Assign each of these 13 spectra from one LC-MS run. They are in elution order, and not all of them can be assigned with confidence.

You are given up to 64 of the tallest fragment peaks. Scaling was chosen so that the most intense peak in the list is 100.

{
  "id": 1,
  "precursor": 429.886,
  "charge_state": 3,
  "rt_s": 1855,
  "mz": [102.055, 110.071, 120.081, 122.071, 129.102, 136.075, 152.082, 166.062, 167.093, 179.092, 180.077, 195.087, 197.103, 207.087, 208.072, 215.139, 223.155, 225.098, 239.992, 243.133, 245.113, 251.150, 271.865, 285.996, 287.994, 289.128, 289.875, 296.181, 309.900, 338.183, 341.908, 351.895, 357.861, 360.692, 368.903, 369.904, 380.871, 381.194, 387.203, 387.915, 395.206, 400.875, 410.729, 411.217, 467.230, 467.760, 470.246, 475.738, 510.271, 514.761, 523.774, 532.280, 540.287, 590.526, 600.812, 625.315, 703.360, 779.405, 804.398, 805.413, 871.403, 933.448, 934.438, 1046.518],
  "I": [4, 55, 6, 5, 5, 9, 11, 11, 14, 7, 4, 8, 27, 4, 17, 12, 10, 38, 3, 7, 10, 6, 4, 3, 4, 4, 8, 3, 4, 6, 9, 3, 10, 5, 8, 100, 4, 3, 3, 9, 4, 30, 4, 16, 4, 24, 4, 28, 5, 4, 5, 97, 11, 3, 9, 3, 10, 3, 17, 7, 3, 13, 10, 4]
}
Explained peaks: immonium E (102.06), immonium H (110.07), immonium Y (136.08), a_2 (197.10), b_2-H2O (207.09), int LE-CO (215.14), int HL-CO (223.16), b_2 (225.10), int LE (243.13), y_2 (245.11), int HL (251.15), b_3 (338.18), y_5 2+ (360.69), y_9 3+ (400.88), y_6 2+ (411.22), b_4 (467.23), y_7 2+ (475.74), y_8 2+ (532.28), y_4-NH3 (540.29), y_9 2+ (600.81), y_5-NH3 (703.36), y_6-NH3 (804.40), y_7-NH3 (933.45), y_8-NH3 (1046.52)
Leading candidate: SHLETYRRPE, very strong

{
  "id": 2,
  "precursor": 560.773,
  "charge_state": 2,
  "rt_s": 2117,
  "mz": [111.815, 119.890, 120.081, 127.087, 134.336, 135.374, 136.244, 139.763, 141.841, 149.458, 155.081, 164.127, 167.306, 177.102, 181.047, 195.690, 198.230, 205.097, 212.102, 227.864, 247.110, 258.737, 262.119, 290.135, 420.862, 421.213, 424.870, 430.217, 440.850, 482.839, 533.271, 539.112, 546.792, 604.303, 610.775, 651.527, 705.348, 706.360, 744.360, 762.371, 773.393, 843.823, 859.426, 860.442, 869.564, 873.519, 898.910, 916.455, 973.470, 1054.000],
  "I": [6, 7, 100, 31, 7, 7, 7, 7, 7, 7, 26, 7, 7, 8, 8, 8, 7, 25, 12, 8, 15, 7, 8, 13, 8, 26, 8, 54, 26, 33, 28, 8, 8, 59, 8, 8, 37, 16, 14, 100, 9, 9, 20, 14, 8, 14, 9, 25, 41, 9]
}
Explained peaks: immonium F (120.08), int GP-CO (127.09), int GP (155.08), a_2 (177.10), b_2 (205.10), int GGP (212.10), b_3 (262.12), y_3 (290.14), y_9-H2O 2+ (421.21), y_9 2+ (430.22), y_5 (533.27), y_6 (604.30), y_7 (705.35), y_8-H2O (744.36), y_8 (762.37), y_9 (859.43), y_10 (916.46), y_11 (973.47)
Leading candidate: FGGPGTASRPSS, very strong

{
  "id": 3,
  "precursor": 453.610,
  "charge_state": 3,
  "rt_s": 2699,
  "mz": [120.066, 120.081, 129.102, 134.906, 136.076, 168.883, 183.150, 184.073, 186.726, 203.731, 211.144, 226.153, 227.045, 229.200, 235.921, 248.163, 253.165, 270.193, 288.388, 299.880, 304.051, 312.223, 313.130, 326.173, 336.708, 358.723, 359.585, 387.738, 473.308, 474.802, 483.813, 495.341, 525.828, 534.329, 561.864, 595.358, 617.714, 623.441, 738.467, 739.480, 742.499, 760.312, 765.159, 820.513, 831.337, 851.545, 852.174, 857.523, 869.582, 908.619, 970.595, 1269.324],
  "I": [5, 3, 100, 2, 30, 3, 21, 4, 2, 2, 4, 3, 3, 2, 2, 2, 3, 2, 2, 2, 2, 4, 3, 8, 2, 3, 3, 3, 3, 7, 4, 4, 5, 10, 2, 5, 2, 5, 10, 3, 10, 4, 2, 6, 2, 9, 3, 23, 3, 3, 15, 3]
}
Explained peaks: y_1 (120.07), immonium Y (136.08), y_2 (248.16), int PLD (326.17), y_4 (473.31), int LRPK (495.34), y_9-NH3 2+ (525.83), y_9 2+ (534.33), int PLDLR (595.36), y_6 (742.50), y_7 (857.52), y_8 (970.60)
Leading candidate: YKPLDLRPKKT, strong

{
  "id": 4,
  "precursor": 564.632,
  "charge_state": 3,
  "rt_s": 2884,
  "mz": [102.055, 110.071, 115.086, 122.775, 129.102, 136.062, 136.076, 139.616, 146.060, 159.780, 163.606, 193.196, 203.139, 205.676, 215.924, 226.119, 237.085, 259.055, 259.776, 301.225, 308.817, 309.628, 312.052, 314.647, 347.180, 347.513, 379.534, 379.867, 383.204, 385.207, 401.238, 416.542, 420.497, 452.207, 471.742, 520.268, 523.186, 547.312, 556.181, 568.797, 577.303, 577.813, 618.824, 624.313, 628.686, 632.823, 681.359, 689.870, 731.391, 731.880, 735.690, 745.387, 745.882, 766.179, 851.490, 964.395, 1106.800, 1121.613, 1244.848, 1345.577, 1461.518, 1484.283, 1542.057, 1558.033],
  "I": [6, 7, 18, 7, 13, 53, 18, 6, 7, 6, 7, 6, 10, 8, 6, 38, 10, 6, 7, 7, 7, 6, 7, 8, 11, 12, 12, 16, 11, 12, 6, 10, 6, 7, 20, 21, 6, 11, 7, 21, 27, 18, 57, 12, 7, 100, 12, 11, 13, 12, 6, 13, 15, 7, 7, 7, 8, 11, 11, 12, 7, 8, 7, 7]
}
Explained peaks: a_1 (102.06), y_2 (203.14), b_8 2+ (471.74), b_9 2+ (520.27), b_10 2+ (568.80), b_11-NH3 2+ (624.31), b_11 2+ (632.82), b_12 2+ (681.36), b_13 2+ (745.39), b_13 2+ isotope (745.88)
Leading candidate: (+42.01)-SGGRRKEEPPQPQLA, moderate / SGGRRK(+42.01)EEPPQPQLA, very weak
The doubt is over which residue is modified.

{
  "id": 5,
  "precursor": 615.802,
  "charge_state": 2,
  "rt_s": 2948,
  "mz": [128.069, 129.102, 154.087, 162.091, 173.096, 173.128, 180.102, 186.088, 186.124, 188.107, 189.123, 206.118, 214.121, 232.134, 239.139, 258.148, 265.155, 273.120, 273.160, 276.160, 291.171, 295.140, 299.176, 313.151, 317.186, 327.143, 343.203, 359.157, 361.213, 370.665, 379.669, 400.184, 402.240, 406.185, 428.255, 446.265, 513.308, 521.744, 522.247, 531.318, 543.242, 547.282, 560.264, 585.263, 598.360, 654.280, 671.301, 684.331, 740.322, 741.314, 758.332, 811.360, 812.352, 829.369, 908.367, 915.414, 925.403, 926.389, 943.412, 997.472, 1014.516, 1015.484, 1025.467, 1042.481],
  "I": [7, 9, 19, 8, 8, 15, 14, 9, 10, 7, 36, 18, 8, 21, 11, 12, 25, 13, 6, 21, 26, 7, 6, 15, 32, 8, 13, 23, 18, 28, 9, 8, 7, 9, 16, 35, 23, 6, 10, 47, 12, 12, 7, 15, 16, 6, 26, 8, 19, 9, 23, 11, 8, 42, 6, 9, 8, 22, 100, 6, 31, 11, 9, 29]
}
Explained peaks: int AN (186.09), y_2 (189.12), int SAN (273.12), int PSQ-H2O (295.14), int PSQ (313.15), b_3 (359.16), b_7-H2O 2+ (370.67), b_7 2+ (379.67), int PSQS (400.18), y_4 (402.24), b_8-H2O 2+ (406.19), b_10 2+ (521.74), b_5 (543.24), int PSQSAN (585.26), b_6-NH3 (654.28), b_6 (671.30), b_7-H2O (740.32), b_7 (758.33), b_8-H2O (811.36), b_8 (829.37), a_9 (915.41), b_9-H2O (925.40), b_9-NH3 (926.39), b_9 (943.41), b_10 (1042.48)
Leading candidate: KDDPSQSANVLG, very strong

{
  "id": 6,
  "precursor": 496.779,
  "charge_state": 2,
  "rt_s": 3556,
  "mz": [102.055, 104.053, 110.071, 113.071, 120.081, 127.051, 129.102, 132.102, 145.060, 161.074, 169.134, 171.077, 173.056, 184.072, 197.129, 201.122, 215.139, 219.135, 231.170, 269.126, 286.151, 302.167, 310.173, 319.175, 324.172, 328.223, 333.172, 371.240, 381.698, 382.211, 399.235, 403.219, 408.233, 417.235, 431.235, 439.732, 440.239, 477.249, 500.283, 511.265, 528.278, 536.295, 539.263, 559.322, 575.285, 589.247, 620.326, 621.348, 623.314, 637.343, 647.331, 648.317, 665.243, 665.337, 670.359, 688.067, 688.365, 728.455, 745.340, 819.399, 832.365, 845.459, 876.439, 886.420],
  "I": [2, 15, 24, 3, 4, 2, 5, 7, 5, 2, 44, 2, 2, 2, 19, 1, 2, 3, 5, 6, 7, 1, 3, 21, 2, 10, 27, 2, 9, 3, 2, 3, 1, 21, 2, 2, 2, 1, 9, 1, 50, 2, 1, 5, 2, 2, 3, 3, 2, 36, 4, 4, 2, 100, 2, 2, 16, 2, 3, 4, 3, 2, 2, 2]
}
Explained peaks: a_1 (102.06), immonium H (110.07), y_1 (132.10), int PV-CO (169.13), int PV (197.13), y_2 (231.17), b_2-NH3 (269.13), b_2 (286.15), y_3 (328.22), b_5 2+ (333.17), a_3 (371.24), b_6 2+ (381.70), b_3-NH3 (382.21), b_3 (399.24), b_7 2+ (431.24), int LEHP (477.25), a_4 (500.28), b_4 (528.28), int RLEH (536.30), a_5 (637.34), b_5-H2O (647.33), b_5-NH3 (648.32), b_5 (665.34)
Leading candidate: ERLEHPVL, very strong
Further peaks fit a co-eluting peptide: DGMERPSSL [z=2] - b_2 (173.06), y_2 (219.14), y_4 (403.22), y_5 (559.32), y_6 (688.37), y_7 (819.40)

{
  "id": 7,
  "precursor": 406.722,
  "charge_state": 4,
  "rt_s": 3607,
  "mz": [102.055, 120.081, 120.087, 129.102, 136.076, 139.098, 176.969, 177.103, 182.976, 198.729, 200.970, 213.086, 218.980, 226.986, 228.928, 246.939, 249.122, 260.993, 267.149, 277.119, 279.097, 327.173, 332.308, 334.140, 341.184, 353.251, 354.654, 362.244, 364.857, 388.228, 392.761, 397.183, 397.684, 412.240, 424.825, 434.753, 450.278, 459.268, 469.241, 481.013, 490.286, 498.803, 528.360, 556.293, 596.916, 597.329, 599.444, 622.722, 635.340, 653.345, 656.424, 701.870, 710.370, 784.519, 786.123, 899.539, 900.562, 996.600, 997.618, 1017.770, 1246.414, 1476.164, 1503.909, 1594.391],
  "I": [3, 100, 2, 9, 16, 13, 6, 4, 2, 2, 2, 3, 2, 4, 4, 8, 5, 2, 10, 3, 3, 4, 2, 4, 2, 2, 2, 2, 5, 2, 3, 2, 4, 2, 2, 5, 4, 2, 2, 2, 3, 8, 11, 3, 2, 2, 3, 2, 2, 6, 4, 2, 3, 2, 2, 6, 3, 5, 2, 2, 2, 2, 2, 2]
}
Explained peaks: immonium E (102.06), immonium F (120.08), y_1-H2O (129.10), int PD (213.09), int FE-CO (249.12), a_2 (267.15), int FE (277.12), int FEG (334.14), int PDK (341.18), y_6 2+ (392.76), y_7 2+ (450.28), int PDKQ (469.24), y_8-NH3 2+ (490.29), y_8 2+ (498.80), y_4 (528.36), y_5 (656.42), y_6 (784.52), y_7 (899.54), y_8 (996.60)
Leading candidate: FFEGFPDKQPRKK, strong

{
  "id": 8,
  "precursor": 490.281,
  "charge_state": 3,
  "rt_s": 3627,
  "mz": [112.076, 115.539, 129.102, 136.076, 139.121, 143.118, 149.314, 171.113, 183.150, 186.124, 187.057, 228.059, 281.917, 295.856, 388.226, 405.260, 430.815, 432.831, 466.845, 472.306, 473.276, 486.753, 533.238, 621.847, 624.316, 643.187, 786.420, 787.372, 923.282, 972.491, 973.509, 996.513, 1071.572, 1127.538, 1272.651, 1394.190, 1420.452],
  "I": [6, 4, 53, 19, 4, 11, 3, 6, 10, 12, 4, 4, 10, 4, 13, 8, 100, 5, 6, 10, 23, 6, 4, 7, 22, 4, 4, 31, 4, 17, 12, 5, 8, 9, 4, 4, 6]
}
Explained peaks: immonium Y (136.08), y_9 2+ (486.75), y_6 (624.32), y_7 (787.37), y_9 (972.49), y_10 (1071.57)
Leading candidate: KVGIVGKYGTRYGA, strong

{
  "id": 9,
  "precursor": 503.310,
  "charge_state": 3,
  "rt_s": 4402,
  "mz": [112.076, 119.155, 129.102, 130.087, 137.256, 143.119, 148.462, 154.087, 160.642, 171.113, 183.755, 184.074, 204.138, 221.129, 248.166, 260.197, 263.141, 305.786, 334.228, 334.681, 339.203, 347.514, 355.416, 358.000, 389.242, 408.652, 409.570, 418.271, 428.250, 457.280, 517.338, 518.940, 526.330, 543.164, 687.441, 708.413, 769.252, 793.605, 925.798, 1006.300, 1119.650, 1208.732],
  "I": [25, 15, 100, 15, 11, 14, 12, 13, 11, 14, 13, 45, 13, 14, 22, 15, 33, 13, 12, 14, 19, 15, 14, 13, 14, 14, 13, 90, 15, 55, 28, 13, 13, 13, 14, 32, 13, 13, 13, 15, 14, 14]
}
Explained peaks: y_1-H2O (129.10), y_1-NH3 (130.09), y_2 (260.20), int PGLA (339.20), y_3 (389.24), int AVKE (428.25), b_4 (457.28), y_4 (517.34), y_10 2+ (526.33), y_6 (687.44), b_7 (708.41)
Leading candidate: KQSLPPGLAVKELK, strong

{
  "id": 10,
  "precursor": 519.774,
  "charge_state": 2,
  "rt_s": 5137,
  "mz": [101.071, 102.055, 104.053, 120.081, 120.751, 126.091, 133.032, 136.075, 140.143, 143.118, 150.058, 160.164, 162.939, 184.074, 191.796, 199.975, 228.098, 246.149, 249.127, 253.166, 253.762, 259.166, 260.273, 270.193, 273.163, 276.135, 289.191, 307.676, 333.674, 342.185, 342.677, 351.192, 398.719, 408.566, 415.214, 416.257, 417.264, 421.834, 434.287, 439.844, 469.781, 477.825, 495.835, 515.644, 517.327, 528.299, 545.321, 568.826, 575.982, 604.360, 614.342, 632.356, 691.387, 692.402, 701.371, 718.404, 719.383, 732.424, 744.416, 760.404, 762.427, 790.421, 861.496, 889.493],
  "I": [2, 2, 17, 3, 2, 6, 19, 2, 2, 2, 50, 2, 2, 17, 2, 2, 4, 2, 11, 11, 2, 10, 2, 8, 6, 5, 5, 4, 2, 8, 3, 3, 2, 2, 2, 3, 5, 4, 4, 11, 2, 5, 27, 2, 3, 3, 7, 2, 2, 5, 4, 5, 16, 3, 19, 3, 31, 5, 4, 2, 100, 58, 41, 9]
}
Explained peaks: immonium Q (101.07), immonium M (104.05), immonium F (120.08), y_1 (150.06), y_2 (249.13), b_2-NH3 (253.17), b_2 (270.19), b_4 2+ (273.16), int FQ (276.14), b_5-H2O 2+ (307.68), b_6-H2O 2+ (351.19), b_3 (417.26), a_4 (517.33), b_4-NH3 (528.30), b_4 (545.32), a_5 (604.36), b_5-H2O (614.34), b_5 (632.36), a_6 (691.39), b_6-H2O (701.37), b_6 (719.38), a_7 (762.43), b_7 (790.42), a_8 (861.50), b_8 (889.49)
Leading candidate: LRFQSSAVM, very strong

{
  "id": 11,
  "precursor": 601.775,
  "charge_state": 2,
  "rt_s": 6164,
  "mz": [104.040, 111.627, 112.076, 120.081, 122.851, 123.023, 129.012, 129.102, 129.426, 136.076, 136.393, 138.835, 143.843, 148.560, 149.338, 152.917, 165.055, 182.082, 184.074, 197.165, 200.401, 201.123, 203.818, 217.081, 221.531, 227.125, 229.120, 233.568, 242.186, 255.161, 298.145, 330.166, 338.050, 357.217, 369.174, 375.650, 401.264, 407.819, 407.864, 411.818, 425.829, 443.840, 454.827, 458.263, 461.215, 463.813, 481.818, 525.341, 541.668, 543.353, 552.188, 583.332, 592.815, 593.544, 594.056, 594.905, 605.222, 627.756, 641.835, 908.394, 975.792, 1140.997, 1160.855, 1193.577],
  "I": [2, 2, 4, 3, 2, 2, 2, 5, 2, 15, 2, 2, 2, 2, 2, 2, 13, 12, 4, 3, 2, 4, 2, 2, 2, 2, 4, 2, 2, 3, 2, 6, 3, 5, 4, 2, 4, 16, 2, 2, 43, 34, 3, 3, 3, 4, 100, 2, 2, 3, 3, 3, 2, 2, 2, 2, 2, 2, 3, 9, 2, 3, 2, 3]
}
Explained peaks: none made
Leading candidate: not identified

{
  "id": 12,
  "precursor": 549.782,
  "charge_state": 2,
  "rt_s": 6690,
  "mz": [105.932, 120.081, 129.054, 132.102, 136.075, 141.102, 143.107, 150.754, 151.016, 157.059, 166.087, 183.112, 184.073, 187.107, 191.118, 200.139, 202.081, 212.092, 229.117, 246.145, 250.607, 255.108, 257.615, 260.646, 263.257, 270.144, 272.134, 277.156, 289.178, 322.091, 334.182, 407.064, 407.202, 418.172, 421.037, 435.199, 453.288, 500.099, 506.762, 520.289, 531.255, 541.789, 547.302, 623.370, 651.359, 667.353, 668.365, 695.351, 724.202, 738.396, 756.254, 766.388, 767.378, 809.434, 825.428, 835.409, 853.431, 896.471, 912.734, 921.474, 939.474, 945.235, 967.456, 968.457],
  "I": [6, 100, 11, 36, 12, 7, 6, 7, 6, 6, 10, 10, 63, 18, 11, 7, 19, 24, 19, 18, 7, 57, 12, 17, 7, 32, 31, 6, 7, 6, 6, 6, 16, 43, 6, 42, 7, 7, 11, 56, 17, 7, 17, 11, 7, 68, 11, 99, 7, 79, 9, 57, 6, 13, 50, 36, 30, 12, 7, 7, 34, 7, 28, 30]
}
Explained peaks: immonium F (120.08), y_1 (132.10), immonium Y (136.08), int SN-H2O (184.07), int SN (202.08), y_2-NH3 (229.12), y_2 (246.15), b_2-NH3 (255.11), b_2 (272.13), int YI (277.16), a_3 (407.20), b_3-NH3 (418.17), b_3 (435.20), b_4-NH3 (531.26), a_5 (667.35), b_5 (695.35), a_6 (738.40), b_6 (766.39), b_7-H2O (835.41), a_8 (939.47), b_8 (967.46), b_8 isotope (968.46)
Leading candidate: DRYIFASNL, very strong

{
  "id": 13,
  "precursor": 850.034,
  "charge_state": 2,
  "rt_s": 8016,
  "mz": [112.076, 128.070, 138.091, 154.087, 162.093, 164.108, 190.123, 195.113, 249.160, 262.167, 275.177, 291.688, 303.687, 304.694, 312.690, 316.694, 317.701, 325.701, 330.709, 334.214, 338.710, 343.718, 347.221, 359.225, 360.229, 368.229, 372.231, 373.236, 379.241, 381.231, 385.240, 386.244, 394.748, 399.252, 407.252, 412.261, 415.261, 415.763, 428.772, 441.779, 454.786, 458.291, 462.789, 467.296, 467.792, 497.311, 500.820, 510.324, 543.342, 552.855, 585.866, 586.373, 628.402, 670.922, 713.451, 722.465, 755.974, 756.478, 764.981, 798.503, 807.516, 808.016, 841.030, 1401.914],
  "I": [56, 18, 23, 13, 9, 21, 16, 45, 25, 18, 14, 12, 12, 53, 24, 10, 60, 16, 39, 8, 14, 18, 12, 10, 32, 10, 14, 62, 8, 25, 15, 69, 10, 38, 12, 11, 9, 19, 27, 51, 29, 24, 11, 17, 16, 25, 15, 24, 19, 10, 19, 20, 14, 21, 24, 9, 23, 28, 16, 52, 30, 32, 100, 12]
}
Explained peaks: none made
Leading candidate: not identified

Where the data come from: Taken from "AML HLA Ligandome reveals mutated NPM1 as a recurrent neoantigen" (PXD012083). Taxonomy: Homo sapiens. The study profiles HLA class I and class II (HLA-DR) ligandomes of primary acute myeloid leukemia tumor samples and two AML cell lines to look for endogenous neoantigens from recurrent shared mutations such as NPM1. Thirteen patient PBMC samples were each measured three times with complementary acquisition methods on an Orbitrap Elite, and the cell lines were measured on a Fusion Lumos. No enzymatic digestion preceded the measurement of these peptides. Dissociation method: HCD.